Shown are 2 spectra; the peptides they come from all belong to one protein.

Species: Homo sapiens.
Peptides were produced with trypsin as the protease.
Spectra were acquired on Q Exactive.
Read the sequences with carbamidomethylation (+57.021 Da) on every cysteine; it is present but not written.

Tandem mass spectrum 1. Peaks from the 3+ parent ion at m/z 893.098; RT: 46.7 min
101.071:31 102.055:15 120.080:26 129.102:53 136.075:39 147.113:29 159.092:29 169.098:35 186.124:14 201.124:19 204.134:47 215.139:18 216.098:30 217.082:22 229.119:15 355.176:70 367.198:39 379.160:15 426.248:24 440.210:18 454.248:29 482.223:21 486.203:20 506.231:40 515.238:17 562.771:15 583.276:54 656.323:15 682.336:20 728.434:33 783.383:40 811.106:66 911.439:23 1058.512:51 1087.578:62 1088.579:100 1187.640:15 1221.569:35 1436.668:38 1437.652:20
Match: QAKEPCVESLVSQYFQTVTDYGK
How sure: very strong
Peaks accounted for: 147.113 = y1; 204.134 = y2; 367.198 = y3; 482.223 = y4; 583.276 = y5; 682.336 = y6; 783.383 = y7; 911.439 = y8; 1058.512 = y9; 1221.569 = y10; 1436.668 = y12; 515.238 = b9²⁺; 129.102 = y1-H2O; 186.124 = y2-H2O; 440.210 = b4-NH3; 506.231 = b9-H2O²⁺; 562.771 = b10-H2O²⁺; 656.323 = b12-NH3²⁺; 101.071 = a1; 201.124 = internal-SL; 216.098 = internal-SQ; 217.082 = internal-ES; 229.119 = internal-VE; 379.160 = internal-SQY; 486.203 = internal-EPCV; 102.055 = imm(E); 120.080 = imm(F); 136.075 = imm(Y)

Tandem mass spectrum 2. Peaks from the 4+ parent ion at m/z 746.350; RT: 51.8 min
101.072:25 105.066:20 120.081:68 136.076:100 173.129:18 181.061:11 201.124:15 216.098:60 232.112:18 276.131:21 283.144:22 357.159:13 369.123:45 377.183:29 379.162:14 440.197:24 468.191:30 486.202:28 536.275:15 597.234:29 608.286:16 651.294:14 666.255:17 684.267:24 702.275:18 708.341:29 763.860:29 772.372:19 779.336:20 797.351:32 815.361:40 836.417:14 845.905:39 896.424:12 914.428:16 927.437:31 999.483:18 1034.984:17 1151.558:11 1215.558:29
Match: EPCVESLVSQYFQTVTDYGKDLM(ox)EK
How sure: very strong
Peaks accounted for: 536.275 = y4; 836.417 = y7; 999.483 = y8; 1215.558 = y10; 608.286 = y10²⁺; 708.341 = y12²⁺; 772.372 = y13²⁺; 845.905 = y14²⁺; 927.437 = y15²⁺; 1034.984 = y17²⁺; 486.202 = b4; 702.275 = b6; 815.361 = b7; 914.428 = b8; 1151.558 = y10-CH4SO; 763.860 = y13-NH3²⁺; 369.123 = b3-H2O; 468.191 = b4-H2O; 597.234 = b5-H2O; 684.267 = b6-H2O; 797.351 = b7-H2O; 896.424 = b8-H2O; 173.129 = internal-SL-CO; 201.124 = internal-SL; 216.098 = internal-SQ; 357.159 = internal-PCV; 377.183 = internal-FQT; 379.162 = internal-SQY; 101.072 = imm(Q); 120.081 = imm(F); 136.076 = imm(Y)

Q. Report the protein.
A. Apolipoprotein A-II (APOA2, P02652).

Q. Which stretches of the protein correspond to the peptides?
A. QAKEPCVESLVSQYFQTVTDYGK (24-46), EPCVESLVSQYFQTVTDYGKDLMEK (27-51).

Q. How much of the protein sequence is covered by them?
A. 28%, that is 28 of 100 residues.